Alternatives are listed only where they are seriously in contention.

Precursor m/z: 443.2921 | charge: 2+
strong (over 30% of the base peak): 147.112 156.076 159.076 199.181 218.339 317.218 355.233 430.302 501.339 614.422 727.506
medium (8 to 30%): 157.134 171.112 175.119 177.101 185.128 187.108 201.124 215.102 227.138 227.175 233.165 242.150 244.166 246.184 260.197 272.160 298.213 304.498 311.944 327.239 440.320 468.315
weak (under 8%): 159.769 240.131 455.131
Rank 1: SALLALGLK - near certain, 99%
PTMs: none
Monoisotopic mass: 884.5695 Da
Error: +0.2 ppm
Intensity explained: 72%
Cleavages seen: 7 of 8
Protein: Splicing factor 3A subunit 3 (SF3A3, Q12874)
Protein's organism: Homo sapiens
Precursor neutral mass: 884.570 Da
What each peak is: y1+ = 147.112 | y2+ = 260.197 | y3+ = 317.218 | y4+ = 430.302 | y5+ = 501.339 | y6+ = 614.422 | y7+ = 727.506 | b2+ = 159.076 | b3+ = 272.160 | a3+ = 244.166 | int(AL-CO) = 157.134 | int(LG) = 171.112 | int(AL) = 185.128 | int(LL-CO) = 199.181 | int(LL) = 227.175 | int(ALG) = 242.150 | int(ALL) = 298.213 | int(LALG) = 355.233

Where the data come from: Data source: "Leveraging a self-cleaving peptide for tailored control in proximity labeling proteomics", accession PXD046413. Sample from Homo sapiens. Sample details: material: cells; extract: streptavidin pull-down of biotinylated proteins. Proteolysis: trypsin. Acquisition instrument: Q Exactive HF. The software merged each recognised isotope cluster into one peak at charge 1.